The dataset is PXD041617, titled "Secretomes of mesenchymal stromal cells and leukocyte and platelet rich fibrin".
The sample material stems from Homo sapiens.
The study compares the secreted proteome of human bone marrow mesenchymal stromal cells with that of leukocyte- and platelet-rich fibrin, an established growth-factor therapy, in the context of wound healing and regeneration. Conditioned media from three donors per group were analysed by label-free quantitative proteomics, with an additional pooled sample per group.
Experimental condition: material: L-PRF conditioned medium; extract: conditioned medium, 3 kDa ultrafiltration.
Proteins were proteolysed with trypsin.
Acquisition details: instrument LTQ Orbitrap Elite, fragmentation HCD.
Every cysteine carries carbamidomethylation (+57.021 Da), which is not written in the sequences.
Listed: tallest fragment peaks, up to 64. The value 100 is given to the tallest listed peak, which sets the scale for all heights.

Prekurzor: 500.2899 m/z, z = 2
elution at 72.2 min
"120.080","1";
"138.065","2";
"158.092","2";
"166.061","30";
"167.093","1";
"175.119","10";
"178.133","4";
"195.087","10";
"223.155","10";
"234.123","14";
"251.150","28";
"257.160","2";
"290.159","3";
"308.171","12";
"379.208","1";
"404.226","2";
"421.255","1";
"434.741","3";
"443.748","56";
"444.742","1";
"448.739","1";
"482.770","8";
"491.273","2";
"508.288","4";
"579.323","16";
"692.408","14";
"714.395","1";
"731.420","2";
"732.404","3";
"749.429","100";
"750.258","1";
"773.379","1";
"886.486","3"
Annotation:
imm(F) 120.08
y1-NH3 158.09
internal HG-CO 167.09
y1 175.12
internal HG 195.09
a2 223.16
b2 251.15
y2-NH3 257.16
b3-H2O 290.16
b3 308.17
internal HGIA 379.21
y3-NH3 404.23
b4 421.26
y8-H2O²⁺ 434.74
y8²⁺ 443.75
y4 508.29
b6 579.32
y6 692.41
y7-H2O 731.42
y7-NH3 732.40
y7 749.43
y8 886.49
Putative IDs:
1) IHGIASFVR: 0.99
Molecular formula: C46H74N14O11; Calculated monoisotopic mass: 998.5661 Da; Precursor mass error: -0.9 ppm; Source protein: Neutrophil elastase (ELANE, P08246); Protein positions: 212-220; Precursor neutral mass: 998.565 Da; Cleavage: one end was not made by the enzyme; Stretches of unproven order: F7-V8